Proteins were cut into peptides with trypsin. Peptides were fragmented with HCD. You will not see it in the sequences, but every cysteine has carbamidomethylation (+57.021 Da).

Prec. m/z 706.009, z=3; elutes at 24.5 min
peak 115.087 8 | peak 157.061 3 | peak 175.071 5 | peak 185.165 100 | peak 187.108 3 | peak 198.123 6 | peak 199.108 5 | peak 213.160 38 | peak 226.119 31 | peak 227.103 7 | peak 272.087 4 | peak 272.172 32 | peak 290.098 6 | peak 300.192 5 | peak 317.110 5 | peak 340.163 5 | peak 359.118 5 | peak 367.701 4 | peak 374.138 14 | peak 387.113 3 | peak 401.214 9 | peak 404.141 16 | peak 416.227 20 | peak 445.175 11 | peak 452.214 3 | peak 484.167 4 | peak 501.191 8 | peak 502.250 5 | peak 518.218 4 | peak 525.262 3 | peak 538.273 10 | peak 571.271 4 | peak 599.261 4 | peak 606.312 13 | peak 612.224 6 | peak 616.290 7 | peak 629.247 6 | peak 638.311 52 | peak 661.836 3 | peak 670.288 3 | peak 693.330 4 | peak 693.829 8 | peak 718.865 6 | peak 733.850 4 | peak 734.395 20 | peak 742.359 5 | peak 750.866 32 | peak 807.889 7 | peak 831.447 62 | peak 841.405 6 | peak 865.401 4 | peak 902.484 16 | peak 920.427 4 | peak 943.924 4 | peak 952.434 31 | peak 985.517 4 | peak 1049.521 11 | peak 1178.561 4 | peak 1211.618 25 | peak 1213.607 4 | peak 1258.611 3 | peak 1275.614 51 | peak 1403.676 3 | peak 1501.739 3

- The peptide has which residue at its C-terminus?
  The residue is arginine (R).

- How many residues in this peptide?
  19 amino acid residues.

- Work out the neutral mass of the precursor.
  2115.005 Da = 3 × (m/z − 1.00728).

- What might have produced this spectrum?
  * LVSSDNPQPEM[Oxidation]APPVHEPR (very strong)

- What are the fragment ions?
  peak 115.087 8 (?) | peak 157.061 3 (internal SS-H2O) | peak 175.071 5 (internal SS) | peak 185.165 100 (a2) | peak 187.108 3 (internal VS) | peak 198.123 6 (internal PQ-CO) | peak 199.108 5 (internal PE-CO) | peak 213.160 38 (b2) | peak 226.119 31 (internal PQ) | peak 227.103 7 (internal PE) | peak 272.087 4 (internal SSD-H2O) | peak 272.172 32 (y2) | peak 290.098 6 (internal SSD) | peak 300.192 5 (b3) | peak 317.110 5 (internal SDN) | peak 340.163 5 (internal NPQ) | peak 359.118 5 (?) | peak 367.701 4 (y6++) | peak 374.138 14 (internal PEM[Oxidation]) | peak 387.113 3 (?) | peak 401.214 9 (y3) | peak 404.141 16 (internal SSDN) | peak 416.227 20 (y7++) | peak 445.175 11 (internal PEM[Oxidation]A) | peak 452.214 3 (internal PQPE) | peak 484.167 4 (?) | peak 501.191 8 (?) | peak 502.250 5 (b5) | peak 518.218 4 (?) | peak 525.262 3 (y9++) | peak 538.273 10 (y4) | peak 571.271 4 (?) | peak 599.261 4 (?) | peak 606.312 13 (y11-CH4SO++) | peak 612.224 6 (?) | peak 616.290 7 (b6) | peak 629.247 6 (?) | peak 638.311 52 (y11++) | peak 661.836 3 (?) | peak 670.288 3 (internal PQPEM[Oxidation]A) | peak 693.330 4 (y12-H2O++) | peak 693.829 8 (y12-NH3++) | peak 718.865 6 (y13-CH4SO++) | peak 733.850 4 (?) | peak 734.395 20 (y6) | peak 742.359 5 (y13-NH3++) | peak 750.866 32 (y13++) | peak 807.889 7 (y14++) | peak 831.447 62 (y7) | peak 841.405 6 (b8) | peak 865.401 4 (y15++) | peak 902.484 16 (y8) | peak 920.427 4 (?) | peak 943.924 4 (y17-NH3++) | peak 952.434 31 (y17++) | peak 985.517 4 (y9-CH4SO) | peak 1049.521 11 (y9) | peak 1178.561 4 (y10) | peak 1211.618 25 (y11-CH4SO) | peak 1213.607 4 (?) | peak 1258.611 3 (?) | peak 1275.614 51 (y11) | peak 1403.676 3 (y12) | peak 1501.739 3 (?)

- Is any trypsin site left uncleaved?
  Missed sites: 0.

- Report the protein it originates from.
  Segment polarity protein dishevelled homolog DVL-2 (DVL2, O14641), residues 89 to 107.